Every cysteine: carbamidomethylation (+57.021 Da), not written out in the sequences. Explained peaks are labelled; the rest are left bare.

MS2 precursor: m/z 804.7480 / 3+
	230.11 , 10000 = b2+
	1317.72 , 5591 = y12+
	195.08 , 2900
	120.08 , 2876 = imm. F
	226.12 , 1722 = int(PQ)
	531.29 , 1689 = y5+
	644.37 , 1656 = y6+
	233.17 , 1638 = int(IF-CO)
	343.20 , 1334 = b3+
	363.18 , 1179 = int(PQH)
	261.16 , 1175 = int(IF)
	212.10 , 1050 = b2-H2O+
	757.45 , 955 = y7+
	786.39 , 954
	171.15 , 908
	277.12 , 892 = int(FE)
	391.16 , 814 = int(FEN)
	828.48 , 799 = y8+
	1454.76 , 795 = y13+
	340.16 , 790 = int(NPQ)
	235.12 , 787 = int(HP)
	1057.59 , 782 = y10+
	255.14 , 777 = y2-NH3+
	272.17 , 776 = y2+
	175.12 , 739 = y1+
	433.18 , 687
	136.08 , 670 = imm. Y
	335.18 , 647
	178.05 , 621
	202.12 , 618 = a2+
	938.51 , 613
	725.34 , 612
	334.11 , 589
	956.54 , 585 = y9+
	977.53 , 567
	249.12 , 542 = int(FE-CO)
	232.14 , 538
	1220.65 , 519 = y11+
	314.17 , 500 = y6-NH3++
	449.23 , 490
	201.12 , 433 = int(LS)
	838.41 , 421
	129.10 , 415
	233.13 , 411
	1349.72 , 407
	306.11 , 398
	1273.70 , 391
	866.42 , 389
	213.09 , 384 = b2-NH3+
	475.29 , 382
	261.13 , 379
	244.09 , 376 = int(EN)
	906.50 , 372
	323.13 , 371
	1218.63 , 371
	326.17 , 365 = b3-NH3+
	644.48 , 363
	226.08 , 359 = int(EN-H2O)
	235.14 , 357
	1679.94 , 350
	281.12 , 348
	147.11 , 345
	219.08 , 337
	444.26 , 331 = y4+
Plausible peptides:
#1 TQIFENPQHPYTQALLSATPR: 99%
Molecular formula: C108H166N30O33 | Calculated monoisotopic mass: 2411.2234 Da | Matched intensity: 72% | Cleavages seen: 14 of 20 | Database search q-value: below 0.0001 | Measured neutral mass: 2411.222 Da

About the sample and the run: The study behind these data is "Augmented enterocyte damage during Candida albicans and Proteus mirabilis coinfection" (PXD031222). The study's record names Candida albicans and Proteus mirabilis HI4320. Conditions of this sample: strain: HI4320; medium: KBM cell culture medium; treatment: none (unconditioned medium); time: 5 h. Digestion enzyme: trypsin. Tandem mass spectra were obtained on Q Exactive HF.